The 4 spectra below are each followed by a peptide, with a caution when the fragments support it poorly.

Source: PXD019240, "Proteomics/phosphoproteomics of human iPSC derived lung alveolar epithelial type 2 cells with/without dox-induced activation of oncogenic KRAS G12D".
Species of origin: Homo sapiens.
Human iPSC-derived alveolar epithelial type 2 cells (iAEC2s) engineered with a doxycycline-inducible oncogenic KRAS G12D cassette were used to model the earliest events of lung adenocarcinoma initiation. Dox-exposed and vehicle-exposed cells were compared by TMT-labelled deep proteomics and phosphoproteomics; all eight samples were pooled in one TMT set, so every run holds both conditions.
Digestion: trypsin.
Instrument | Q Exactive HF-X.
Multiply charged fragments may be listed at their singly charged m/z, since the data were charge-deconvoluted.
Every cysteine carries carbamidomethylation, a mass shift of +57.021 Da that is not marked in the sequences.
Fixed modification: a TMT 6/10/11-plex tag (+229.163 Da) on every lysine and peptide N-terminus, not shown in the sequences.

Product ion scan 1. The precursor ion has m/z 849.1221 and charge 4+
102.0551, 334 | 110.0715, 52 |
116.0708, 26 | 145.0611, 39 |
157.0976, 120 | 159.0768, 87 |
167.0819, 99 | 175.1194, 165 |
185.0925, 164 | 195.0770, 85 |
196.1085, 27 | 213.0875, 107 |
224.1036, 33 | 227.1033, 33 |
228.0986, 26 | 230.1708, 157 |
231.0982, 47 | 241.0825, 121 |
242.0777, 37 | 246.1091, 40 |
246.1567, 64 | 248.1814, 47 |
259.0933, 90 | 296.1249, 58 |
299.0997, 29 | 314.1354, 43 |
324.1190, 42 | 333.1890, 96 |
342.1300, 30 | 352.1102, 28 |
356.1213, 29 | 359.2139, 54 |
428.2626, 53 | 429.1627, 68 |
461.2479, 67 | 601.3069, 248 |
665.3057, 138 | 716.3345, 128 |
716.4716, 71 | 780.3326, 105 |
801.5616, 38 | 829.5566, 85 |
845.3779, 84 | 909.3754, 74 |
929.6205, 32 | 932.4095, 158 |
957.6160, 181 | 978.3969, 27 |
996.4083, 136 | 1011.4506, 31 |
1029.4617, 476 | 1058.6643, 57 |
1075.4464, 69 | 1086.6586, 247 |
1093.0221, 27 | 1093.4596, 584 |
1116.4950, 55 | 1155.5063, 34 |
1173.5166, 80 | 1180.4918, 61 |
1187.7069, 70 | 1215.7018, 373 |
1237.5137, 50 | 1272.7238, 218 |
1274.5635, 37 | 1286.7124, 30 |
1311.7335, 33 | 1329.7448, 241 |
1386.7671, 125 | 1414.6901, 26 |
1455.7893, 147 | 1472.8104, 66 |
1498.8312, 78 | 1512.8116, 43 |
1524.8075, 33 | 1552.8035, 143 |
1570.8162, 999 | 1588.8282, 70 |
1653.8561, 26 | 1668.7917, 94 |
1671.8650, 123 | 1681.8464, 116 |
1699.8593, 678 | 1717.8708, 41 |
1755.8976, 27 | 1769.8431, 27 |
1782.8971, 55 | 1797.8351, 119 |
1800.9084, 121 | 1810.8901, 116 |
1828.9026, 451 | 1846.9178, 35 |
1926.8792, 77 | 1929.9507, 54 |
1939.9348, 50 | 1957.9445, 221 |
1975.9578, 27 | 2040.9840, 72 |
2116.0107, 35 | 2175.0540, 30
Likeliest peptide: EKLQEEGGGSDEEET[Phospho]GSPSEDGM[Oxidation]QSAR
Confidence in the match: 90%
Also possible: EKLQEEGGGS[Phospho]DEEETGSPSEDGM[Oxidation]QSAR - 10%
The peaks do not settle the modification site.
Modified residues: phosphorylation on T15 and oxidation on M23
Formula: C126[13C]8H216N35[15N]2O61PS
Monoisotopic mass: 3392.4605 Da
Share of listed intensity explained: 79%
Cleavages seen: 24 of 26
Explained peaks (best match): b(11)-H2O (1570.8162), b(12)-H2O (1699.8593), y(10) (1093.4596), y(10)-CH4SO (1029.4617), b(13)-H2O (1828.9026), b(6) (1215.7018), E immonium (102.0551), y(6)-CH4SO (601.3069), b(5) (1086.6586), b(8) (1329.7448), b(14)-H2O (1957.9445), b(7) (1272.7238), b(4) (957.6160), y(1) (175.1194), int(SP) (185.0925), y(9)-CH4SO (932.4095), cleaved tag (230.1708), b(10)-H2O (1455.7893), y(6) (665.3057), y(9) (996.4083), y(7)-CH4SO (716.3345), b(9) (1386.7671), int(EE-H2O) (241.0825), int(SP-CO) (157.0976), y(7) (780.3326), int(SP-H2O) (167.0819), y(3) (333.1890), int(EE) (259.0933), int(SA) (159.0768), b(3) (829.5566), y(8)-CH4SO (845.3779), y(12)-CH4SO (1173.5166), y(8) (909.3754), b(2) (716.4716), b(11) (1588.8282), a(6) (1187.7069), y(10)-H2O (1075.4464), int(PSED) (429.1627), y(4) (461.2479), y(2) (246.1567), y(11) (1180.4918), int(PSE-H2O) (296.1249), a(5) (1058.6643), y(11)-CH4SO (1116.4950), b(1) (359.2139), y(12) (1237.5137), int(EE-CO) (231.0982), int(PSE) (314.1354), b(12) (1717.8708), int(GS) (145.0611), a(3) (801.5616), b(13) (1846.9178), b(16)-H3PO4 (2116.0107), b(8)-H2O (1311.7335), a(4) (929.6205), b(14) (1975.9578), y(9)-H2O (978.3969)

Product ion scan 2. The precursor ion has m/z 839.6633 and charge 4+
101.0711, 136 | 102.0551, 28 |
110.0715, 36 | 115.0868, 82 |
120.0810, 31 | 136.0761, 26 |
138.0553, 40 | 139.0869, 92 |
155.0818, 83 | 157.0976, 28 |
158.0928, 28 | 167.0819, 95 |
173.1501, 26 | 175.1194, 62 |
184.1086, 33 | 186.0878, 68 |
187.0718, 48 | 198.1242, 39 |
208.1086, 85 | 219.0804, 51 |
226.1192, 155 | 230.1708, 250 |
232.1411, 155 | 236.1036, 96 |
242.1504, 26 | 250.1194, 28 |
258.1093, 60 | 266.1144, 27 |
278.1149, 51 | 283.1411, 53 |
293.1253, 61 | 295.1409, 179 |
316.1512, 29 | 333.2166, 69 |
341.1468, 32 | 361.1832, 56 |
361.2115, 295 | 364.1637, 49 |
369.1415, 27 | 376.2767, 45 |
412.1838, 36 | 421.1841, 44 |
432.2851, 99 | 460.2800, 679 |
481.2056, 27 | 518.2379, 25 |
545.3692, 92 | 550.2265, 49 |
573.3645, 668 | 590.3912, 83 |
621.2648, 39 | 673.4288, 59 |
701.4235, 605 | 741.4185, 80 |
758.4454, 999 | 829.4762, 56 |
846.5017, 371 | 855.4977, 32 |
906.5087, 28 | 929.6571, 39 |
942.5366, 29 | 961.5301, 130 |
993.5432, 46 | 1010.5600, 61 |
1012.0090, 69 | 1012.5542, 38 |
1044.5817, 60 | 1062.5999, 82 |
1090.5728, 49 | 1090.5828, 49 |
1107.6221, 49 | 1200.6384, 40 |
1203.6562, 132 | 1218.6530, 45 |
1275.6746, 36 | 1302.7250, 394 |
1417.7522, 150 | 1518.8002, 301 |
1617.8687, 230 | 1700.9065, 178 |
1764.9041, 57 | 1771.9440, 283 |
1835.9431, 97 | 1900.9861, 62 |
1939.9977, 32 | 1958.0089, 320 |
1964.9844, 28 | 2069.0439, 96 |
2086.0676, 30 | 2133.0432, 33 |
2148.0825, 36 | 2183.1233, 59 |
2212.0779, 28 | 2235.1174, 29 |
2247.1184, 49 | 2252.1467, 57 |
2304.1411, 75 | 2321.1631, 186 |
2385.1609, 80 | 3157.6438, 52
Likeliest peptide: MVIQGPSS[Phospho]PQGEAM[Oxidation]VTDVLEDQKEGR
Confidence in the match: 95%
Modified residues: phosphorylation on S8 and oxidation on M14
Formula: C132[13C]8H234N35[15N]2O51PS2
Monoisotopic mass: 3354.6243 Da
Share of listed intensity explained: 75%
Cleavages seen: 22 of 25
Explained peaks: b(5) (758.4454), b(2) (460.2800), b(3) (573.3645), b(4) (701.4235), y(9) (1302.7250), y(5) (846.5017), y(16)-CH4SO (1958.0089), y(11) (1518.8002), b(1) (361.2115), y(14)-CH4SO (1771.9440), cleaved tag (230.1708), y(12) (1617.8687), y(13)-CH4SO (1700.9065), y(2) (232.1411), int(PQ) (226.1192), y(10) (1417.7522), Q immonium (101.0711), y(8) (1203.6562), y(6) (961.5301), a(2) (432.2851), y(14) (1835.9431), a(3) (545.3692), int(GP) (155.0818), b(5)-NH3 (741.4185), a(1) (333.2166), int(QG) (186.0878), y(1) (175.1194), y(15)-CH4SO (1900.9861), int(GEA) (258.1093), a(4) (673.4288), y(18)-CH4SO (2183.1233), y(13) (1764.9041), y(5)-NH3 (829.4762), y(3) (361.1832), int(QGP) (283.1411), int(AM[Oxidation]) (219.0804), y(18) (2247.1184), y(7) (1090.5728), int(GE) (187.0718), int(PQ-CO) (198.1242), int(PQGE) (412.1838), y(17)-NH3 (2133.0432), b(6) (855.4977), y(17)-CH4SO (2086.0676), b(7) (942.5366), int(VTD) (316.1512), y(1)-NH3 (158.0928), y(15) (1964.9844), E immonium (102.0551), int(IQ) (242.1504)

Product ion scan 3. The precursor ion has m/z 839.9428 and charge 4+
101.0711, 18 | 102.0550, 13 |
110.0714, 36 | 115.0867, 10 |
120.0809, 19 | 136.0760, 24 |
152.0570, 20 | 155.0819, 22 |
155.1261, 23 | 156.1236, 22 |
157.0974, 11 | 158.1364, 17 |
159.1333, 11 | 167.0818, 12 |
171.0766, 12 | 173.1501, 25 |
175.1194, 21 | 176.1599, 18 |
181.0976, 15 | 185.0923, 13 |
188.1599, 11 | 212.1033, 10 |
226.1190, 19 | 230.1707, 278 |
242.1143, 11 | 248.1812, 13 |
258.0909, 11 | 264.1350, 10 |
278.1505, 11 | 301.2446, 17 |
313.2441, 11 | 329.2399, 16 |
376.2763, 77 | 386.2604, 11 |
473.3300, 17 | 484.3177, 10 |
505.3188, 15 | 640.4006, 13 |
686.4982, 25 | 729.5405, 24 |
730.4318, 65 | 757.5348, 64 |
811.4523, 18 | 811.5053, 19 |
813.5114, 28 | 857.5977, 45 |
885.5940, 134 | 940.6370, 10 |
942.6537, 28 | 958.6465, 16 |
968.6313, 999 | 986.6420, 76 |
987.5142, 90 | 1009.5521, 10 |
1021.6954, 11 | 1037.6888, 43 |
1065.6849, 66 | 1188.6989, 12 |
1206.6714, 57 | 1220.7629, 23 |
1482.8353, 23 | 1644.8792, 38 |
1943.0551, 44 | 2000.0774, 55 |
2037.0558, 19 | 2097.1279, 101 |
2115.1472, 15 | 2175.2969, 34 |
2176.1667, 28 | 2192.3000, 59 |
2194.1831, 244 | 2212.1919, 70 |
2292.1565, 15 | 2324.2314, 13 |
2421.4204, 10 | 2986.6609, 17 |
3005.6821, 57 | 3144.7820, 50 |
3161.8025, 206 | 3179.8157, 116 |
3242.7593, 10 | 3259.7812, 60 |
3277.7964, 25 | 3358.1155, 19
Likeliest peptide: VKAQTPPGPS[Phospho]LSGSKS[Phospho]PCPQEK
Confidence in the match: 45%
Also possible: VKAQTPPGPS[Phospho]LS[Phospho]GSKSPCPQEK - 10%; VKAQTPPGPS[Phospho]LSGS[Phospho]KSPCPQEK - 10%; VKAQTPPGPSLSGS[Phospho]KS[Phospho]PCPQEK - 5%; something unlisted - 30%
The peaks do not settle the modification site.
Explained peaks (best match): b(5)-H2O (968.6313), cleaved tag (230.1707), b(4) (885.5940), y(6) (987.5142), y(1) (376.2763), b(5) (986.6420), b(6)-H2O (1065.6849), y(4) (730.4318), b(3) (757.5348), a(4) (857.5977), y(11)-H3PO4 (1644.8792), b(2) (686.4982), a(3) (729.5405), int(PG) (155.0819), int(PQ) (226.1190), Q immonium (101.0711), a(1) (301.2446), b(1) (329.2399), a(5) (958.6465), y(2) (505.3188), E immonium (102.0550), int(PC) (258.0909)

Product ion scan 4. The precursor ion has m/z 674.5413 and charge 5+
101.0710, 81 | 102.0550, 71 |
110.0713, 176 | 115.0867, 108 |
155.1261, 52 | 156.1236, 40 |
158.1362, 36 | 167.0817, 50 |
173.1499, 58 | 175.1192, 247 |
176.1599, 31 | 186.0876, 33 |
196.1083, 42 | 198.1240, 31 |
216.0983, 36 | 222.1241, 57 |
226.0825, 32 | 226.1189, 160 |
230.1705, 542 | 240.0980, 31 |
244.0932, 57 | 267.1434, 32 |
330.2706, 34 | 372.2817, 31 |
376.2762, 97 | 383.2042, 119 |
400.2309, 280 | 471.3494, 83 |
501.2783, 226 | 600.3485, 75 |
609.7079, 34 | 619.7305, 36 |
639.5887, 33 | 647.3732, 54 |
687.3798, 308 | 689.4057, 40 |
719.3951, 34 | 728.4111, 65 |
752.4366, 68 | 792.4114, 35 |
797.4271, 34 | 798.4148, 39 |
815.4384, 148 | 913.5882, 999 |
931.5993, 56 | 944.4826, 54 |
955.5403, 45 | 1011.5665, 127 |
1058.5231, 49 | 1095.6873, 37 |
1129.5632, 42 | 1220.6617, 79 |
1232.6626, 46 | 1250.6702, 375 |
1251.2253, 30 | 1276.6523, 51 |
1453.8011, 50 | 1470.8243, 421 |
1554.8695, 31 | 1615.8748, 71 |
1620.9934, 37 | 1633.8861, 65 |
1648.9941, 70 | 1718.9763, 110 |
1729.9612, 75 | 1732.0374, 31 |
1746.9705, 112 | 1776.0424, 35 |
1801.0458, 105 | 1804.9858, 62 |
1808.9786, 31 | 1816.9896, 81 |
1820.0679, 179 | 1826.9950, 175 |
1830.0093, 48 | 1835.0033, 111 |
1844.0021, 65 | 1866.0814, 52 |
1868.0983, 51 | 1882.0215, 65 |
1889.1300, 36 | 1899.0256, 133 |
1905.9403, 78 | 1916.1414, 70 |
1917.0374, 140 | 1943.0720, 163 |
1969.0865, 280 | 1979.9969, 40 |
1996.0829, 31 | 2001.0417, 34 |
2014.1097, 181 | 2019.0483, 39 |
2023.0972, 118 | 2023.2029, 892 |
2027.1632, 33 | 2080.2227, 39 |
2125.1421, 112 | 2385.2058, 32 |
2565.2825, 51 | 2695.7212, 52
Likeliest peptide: VKSGT[Phospho]PPRQGSITS[Phospho]PQANEQSVTPQR
Confidence in the match: 40%
Also possible: VKSGT[Phospho]PPRQGSIT[Phospho]SPQANEQSVTPQR - 30%; VKS[Phospho]GTPPRQGSITS[Phospho]PQANEQSVTPQR - 10%; VKS[Phospho]GTPPRQGSIT[Phospho]SPQANEQSVTPQR - 10%
The peaks do not settle the modification site.
Explained peaks (best match): b(5)-H3PO4 (913.5882), cleaved tag (230.1705), y(6) (687.3798), y(3) (400.2309), y(1) (175.1192), y(4) (501.2783), b(15)-H3PO4 (2014.1097), y(7) (815.4384), b(14)-H3PO4 (1917.0374), b(5) (1011.5665), y(3)-NH3 (383.2042), b(12) (1746.9705), a(12) (1718.9763), Q immonium (101.0710), y(5) (600.3485), E immonium (102.0550), b(11)-H2O (1615.8748), b(12)-H3PO4 (1648.9941), b(11) (1633.8861), y(8) (944.4826), y(9) (1058.5231), b(13)-H2O (1830.0093), y(10) (1129.5632), y(7)-NH3 (798.4148), y(7)-H2O (797.4271)